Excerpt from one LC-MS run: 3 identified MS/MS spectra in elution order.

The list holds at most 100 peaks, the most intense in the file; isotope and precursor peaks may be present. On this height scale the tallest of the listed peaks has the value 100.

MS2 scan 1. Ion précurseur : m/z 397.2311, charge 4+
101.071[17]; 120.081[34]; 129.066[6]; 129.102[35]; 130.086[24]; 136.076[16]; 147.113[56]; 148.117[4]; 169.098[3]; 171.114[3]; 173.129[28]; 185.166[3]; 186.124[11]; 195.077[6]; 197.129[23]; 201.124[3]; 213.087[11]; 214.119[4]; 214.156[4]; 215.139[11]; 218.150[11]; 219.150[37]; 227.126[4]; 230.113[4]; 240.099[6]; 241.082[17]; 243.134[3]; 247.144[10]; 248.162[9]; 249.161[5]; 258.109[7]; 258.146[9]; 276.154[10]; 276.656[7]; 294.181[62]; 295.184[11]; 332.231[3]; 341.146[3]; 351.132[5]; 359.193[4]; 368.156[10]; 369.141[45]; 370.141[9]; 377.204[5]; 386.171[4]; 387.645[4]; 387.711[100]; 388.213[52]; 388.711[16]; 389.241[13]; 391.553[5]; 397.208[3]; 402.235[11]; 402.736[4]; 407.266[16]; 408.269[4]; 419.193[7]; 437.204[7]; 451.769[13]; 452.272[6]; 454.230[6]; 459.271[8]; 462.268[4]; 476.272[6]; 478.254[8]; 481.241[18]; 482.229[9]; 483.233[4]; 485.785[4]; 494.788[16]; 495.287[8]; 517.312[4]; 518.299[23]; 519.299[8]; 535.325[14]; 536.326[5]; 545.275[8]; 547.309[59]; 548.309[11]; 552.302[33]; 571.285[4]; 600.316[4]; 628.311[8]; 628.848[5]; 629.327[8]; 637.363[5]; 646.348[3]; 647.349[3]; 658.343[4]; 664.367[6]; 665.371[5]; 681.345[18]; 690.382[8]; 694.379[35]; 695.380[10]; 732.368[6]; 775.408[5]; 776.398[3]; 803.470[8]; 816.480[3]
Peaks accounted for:
- y1 +K, 147.113
- y3 +GK, 332.231
- y6 +DKD, 690.382
- y7 +L, 803.470
- y7++, 402.235
- y8++ +V, 451.769
- y12++, 637.363
- b2 +NV, 214.119
- b6, 571.285
- y1-H2O, 129.102
- y1-NH3, 130.086
- y12-NH3++, 628.848
- a2, 186.124
- y1 M+1, 148.117
- y7++ M+1, 402.736
- y8++ M+1, 452.272
Candidates, best first:
* NVVSNGLVLDKDGKK | 90%
Molecular formula: C68H120N20O23 | Calculated mass: 1584.8835 Da | Error: +7.4 ppm | Explained intensity: 16% | Observed mass: 1584.895 Da

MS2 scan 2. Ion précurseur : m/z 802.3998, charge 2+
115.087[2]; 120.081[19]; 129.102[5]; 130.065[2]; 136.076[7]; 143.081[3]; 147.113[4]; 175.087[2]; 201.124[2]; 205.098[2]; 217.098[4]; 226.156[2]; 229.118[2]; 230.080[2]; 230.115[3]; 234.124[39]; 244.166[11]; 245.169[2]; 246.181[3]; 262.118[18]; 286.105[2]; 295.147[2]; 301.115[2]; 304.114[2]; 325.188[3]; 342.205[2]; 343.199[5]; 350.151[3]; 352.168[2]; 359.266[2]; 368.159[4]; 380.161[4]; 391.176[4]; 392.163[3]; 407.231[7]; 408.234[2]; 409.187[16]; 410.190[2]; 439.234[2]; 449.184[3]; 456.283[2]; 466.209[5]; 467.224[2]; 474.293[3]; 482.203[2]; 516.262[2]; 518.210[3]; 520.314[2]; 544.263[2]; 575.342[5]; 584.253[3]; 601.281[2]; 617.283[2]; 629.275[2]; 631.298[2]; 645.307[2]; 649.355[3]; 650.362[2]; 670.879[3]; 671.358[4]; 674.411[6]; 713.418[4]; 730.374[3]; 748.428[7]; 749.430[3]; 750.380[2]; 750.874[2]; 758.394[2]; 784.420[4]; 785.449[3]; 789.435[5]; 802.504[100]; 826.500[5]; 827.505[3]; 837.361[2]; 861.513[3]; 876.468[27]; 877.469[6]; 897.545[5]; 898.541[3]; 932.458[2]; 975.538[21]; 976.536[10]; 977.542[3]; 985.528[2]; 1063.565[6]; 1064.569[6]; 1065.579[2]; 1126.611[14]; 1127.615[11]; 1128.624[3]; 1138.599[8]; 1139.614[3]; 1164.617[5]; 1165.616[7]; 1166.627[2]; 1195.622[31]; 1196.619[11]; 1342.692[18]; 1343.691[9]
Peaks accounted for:
- y1 +K, 147.113
- y2 +V, 246.181
- y3 +I, 359.266
- y4 +D, 474.293
- y5 +T, 575.342
- y6 +V, 674.411
- y7 +D, 789.435
- y8 +S, 876.468
- y9 +V, 975.538
- y10 +Y, 1138.599
- y11 +G, 1195.622
- y12 +F, 1342.692
- b2 +NF, 262.118
- b3 +F, 409.187
- b4 +G, 466.209
- b5 +Y, 629.275
- y1-H2O, 129.102
- y4-H2O, 456.283
- b3-H2O, 391.176
- b3-NH3, 392.163
- b4-NH3, 449.184
- a2, 234.124
- a5, 601.281
- int. VT, 201.124
- int. FG, 205.098
- int. DI, 229.118
- int. FF, 295.147
- int. FFG, 352.168
- int. FGY, 368.159
- imm. F, 120.081
- imm. Y, 136.076
- b3 M+1, 410.190
- y8 M+1, 877.469
- y11 M+1, 1196.619
- y12 M+1, 1343.691
Candidates, best first:
* NFFGYVSDVTDIVK | 90%
Molecular formula: C75H110N16O23 | Calculated mass: 1602.7930 Da | Error: -4.9 ppm | Explained intensity: 48% | Observed mass: 1602.785 Da
Probably mixed in: AASLIKEIAGGDITSDIVELYPK (3+, m/z 801.77): b2 143.081, b3 230.115, y2 244.166, b4 343.199, y3 407.231, y4 520.314, y5 649.355, b7 713.418, y6 748.428, b8 826.500, y7 861.513, b9 897.545, y8 976.536, y9 1063.565, b12 1126.611, y10 1164.617

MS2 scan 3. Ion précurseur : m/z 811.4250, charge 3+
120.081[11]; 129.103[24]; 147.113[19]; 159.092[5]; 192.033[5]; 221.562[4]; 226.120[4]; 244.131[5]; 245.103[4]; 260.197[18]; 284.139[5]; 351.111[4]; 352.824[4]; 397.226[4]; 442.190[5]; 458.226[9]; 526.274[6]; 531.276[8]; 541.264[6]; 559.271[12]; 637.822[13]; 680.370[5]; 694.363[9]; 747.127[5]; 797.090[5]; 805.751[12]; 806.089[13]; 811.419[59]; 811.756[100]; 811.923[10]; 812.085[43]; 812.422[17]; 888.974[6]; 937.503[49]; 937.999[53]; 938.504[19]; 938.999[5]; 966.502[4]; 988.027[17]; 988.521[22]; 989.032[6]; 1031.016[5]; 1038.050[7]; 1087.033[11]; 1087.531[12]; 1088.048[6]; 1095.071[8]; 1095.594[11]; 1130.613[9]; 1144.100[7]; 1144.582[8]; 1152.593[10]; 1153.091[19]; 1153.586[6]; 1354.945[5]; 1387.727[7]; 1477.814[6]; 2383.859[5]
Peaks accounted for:
- y1 +K, 147.113
- y2 +L, 260.197
- y14++, 888.974
- y15++ +P, 937.503
- y16++ +T, 988.027
- y18++ +DV, 1095.071
- y19++ +D, 1152.593
- b2 +KD, 244.131
- b4 +DV, 458.226
- b5 +T, 559.271
- b18++, 1087.033
- y1-H2O, 129.103
- b2-H2O, 226.120
- b5-H2O, 541.264
- a5, 531.276
- precursor-NH3+++, 805.751
- precursor+++, 811.419
- int. PW, 284.139
- int. PWL, 397.226
- imm. F, 120.081
- imm. W, 159.092
- precursor-NH3+++ M+1, 806.089
- precursor+++ M+1, 811.756
- precursor+++ M+2, 812.085
- precursor+++ M+3, 812.422
- y15++ M+1, 937.999
- y15++ M+2, 938.504
- y15++ M+3, 938.999
- y16++ M+1, 988.521
- b18++ M+1, 1087.531
- y19++ M+1, 1153.091
- y19++ M+2, 1153.586
Candidates, best first:
* KDDVTPWLEAFTNAREWILK | 90%
Molecular formula: C113H170N28O32 | Calculated mass: 2431.2536 Da | Error: -0.2 ppm | Explained intensity: 79% | Observed mass: 2431.253 Da

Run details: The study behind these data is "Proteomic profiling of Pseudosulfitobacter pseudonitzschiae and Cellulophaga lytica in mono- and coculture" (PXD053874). Species in the dataset: Cellulophaga lytica and Pseudosulfitobacter pseudonitzschiae. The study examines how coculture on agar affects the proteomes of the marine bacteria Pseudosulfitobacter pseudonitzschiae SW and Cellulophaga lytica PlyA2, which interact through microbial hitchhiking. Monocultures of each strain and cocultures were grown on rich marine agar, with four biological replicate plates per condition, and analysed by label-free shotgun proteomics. The sample: material: cells from agar colonies; medium: RMAR agar (1.2% agar). Cleavage enzyme: trypsin. For these measurements the instrument was Orbitrap Exploris 480 and fragmentation was done by HCD.